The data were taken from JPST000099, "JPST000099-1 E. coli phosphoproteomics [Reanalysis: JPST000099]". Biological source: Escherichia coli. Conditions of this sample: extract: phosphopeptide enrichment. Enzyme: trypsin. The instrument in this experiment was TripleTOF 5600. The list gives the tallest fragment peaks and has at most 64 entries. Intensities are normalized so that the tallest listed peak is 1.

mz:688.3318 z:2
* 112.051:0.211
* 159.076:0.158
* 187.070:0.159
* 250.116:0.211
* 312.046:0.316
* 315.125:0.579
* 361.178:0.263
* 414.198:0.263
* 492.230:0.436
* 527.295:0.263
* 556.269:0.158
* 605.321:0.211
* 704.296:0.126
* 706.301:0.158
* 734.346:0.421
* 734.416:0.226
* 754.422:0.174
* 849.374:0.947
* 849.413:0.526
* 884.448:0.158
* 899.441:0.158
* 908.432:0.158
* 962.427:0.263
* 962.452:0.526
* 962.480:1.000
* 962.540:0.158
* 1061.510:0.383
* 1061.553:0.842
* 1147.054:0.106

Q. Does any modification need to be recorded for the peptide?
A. No, none to report.

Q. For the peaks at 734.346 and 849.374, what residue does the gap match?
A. A difference of 115.028 is observed; it matches aspartate (D), residue mass 115.027.

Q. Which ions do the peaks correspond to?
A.
159.076	a2
187.070	b2
315.125	b3
361.178	y3
414.198	b4
492.230	y4
734.346	y6
849.374	y7
884.448	b8
962.452	y8
1061.510	y9

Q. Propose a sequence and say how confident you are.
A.
1. DAQVLDELMGER [0.99]

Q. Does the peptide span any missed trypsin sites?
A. Missed cleavages: none.

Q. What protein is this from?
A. Polyribonucleotide nucleotidyltransferase (pnp, Q8X9M3), residues 361 to 372.

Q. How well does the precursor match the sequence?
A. m/z (calc) = 688.3297; error = +3.0 ppm.

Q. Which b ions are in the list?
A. b2, b3, b4 and b8.